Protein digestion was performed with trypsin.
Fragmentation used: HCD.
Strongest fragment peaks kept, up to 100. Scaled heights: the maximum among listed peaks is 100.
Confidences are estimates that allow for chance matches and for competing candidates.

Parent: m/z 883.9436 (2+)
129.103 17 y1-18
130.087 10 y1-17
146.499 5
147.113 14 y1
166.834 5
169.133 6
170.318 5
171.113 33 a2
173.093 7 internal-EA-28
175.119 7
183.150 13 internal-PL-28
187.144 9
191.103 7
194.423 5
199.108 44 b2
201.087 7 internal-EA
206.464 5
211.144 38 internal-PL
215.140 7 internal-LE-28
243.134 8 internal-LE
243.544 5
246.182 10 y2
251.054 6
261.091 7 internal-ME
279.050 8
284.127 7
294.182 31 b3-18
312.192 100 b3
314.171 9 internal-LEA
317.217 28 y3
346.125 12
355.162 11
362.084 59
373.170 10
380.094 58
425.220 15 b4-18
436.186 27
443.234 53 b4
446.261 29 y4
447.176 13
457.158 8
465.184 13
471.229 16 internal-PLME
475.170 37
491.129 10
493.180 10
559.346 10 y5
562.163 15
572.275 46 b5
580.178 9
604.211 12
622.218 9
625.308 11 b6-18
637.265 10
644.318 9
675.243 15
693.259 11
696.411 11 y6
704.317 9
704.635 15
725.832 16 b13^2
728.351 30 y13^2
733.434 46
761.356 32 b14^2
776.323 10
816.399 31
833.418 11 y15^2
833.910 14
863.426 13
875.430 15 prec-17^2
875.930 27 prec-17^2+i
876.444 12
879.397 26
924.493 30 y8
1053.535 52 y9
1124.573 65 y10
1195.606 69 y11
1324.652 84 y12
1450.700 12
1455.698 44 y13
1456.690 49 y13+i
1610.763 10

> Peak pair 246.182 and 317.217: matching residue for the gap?
gap=71.035; residue=alanine (A); residue mass=71.037

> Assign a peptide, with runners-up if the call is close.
{"TPLMEAAENNHLEAVK": 0.99}

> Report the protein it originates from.
Histone-lysine N-methyltransferase EHMT1 (EHMT1, Q9H9B1), residues 808 to 823.

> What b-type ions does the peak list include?
b2, b3, b4, b5, b13 and b14.